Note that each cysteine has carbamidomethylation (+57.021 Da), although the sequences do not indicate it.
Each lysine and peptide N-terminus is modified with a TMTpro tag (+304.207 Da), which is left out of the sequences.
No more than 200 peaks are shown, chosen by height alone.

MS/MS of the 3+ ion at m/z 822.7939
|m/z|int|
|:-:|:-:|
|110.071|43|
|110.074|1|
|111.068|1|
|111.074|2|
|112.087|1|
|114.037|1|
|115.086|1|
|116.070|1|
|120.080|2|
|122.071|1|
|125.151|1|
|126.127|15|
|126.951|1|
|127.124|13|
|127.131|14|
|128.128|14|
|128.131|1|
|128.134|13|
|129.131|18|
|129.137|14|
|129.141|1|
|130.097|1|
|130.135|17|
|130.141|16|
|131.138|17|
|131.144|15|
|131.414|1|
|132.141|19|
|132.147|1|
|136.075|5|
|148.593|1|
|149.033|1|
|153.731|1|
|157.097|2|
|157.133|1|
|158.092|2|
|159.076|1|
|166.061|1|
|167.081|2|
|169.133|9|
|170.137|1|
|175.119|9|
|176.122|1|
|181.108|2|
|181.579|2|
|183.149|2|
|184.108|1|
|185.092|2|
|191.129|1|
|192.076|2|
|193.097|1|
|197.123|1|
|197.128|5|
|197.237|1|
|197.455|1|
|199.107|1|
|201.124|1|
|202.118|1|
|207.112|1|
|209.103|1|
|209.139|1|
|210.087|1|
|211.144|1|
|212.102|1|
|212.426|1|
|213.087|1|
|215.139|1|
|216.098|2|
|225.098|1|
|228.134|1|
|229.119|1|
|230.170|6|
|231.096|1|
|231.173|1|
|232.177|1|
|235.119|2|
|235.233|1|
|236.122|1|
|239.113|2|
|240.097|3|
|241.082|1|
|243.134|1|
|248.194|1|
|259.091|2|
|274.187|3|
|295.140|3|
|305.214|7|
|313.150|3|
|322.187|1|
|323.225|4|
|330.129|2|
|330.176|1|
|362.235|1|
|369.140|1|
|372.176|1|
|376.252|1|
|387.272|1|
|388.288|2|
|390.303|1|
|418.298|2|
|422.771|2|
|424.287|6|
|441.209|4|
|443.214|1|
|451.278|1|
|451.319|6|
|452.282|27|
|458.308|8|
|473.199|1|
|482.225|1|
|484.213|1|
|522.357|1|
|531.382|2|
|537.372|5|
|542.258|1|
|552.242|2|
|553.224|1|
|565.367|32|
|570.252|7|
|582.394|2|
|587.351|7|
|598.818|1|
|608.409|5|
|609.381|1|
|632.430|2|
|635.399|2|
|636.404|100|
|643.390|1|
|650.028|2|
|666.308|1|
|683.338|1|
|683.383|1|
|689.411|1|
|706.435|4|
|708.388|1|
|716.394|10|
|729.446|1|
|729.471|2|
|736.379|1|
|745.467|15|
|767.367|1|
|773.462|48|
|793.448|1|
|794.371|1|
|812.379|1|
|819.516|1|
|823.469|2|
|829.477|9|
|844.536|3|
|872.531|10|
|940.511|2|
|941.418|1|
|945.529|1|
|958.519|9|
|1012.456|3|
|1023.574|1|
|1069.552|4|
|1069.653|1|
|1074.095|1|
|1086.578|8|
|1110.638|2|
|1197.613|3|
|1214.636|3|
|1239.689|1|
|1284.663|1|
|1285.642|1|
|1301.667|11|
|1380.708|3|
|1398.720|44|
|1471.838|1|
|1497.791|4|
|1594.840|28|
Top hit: FIAHVPVPSQQEIEEALVR
Probability correct: 0.99
Runners-up: -
Formula: C106[13C]7H181N27[15N]2O32; Monoisotopic mass: 2465.3603 Da; Mass error: -0.2 ppm; Backbone bonds with an ion: 18 of 18; Protein match: Pre-mRNA-splicing factor ISY1 homolog (Isy1, Q69ZQ2); Species: Mus musculus; Stretches of unproven order: none
Annotation:
ion	m/z
imm(H)	110.071
imm(H) M+1	111.074
imm(R-NH3)	112.087
imm(F)	120.080
tag reporter	126.127
tag reporter	127.124
tag reporter	127.131
tag reporter	128.128
tag reporter	128.131
tag reporter	128.134
tag reporter	129.131
tag reporter	129.137
tag reporter	129.141
tag reporter	130.135
tag reporter	130.141
tag reporter	131.138
tag reporter	131.144
tag reporter	132.141
tag reporter	132.147
int(PS-CO)	157.097
y1-NH3	158.092
int(PS-H2O)	167.081
int(VP-CO)	169.133
int(VP-CO) M+1	170.137
y1	175.119
y1 M+1	176.122
int(AH-CO)	181.108
int(PS)	185.092
int(VP)	197.128
int(AH)	209.103
int(EI-CO)	215.139
int(SQ)	216.098
int(EE-CO)	231.096
int(EE-H2O)	241.082
int(EI)	243.134
int(EE)	259.091
y2	274.187
int(PSQ-H2O)	295.140
intact tag	305.214
int(PSQ)	313.150
int(IAH)	322.187
int(EEA)	330.129
int(EIE)	372.176
y3	387.272
a1	424.287
int(PSQQ)	441.209
int(IEEA)	443.214
b1	452.282
y4	458.308
int(SQQE)	473.199
a2	537.372
b2	565.367
int(PSQQE)	570.252
y5	587.351
y10-H2O^2	598.818
a3	608.409
b3	636.404
int(PSQQEI)	683.338
y6	716.394
a4	745.467
b4	773.462
y7	829.477
a5	844.536
b5	872.531
b14^2	940.511
y8	958.519
y9-NH3	1069.552
y9	1086.578
y10-NH3	1197.613
y10	1214.636
y11	1301.667
y12-H2O	1380.708
y12	1398.720
y13	1497.791
y14	1594.840

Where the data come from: Sample organism: Mus musculus. The sample: material: chondrocytes; extract: total protein (unenriched); fraction: 08. The proteins had been digested by trypsin. The measurements were made on Orbitrap Fusion Lumos.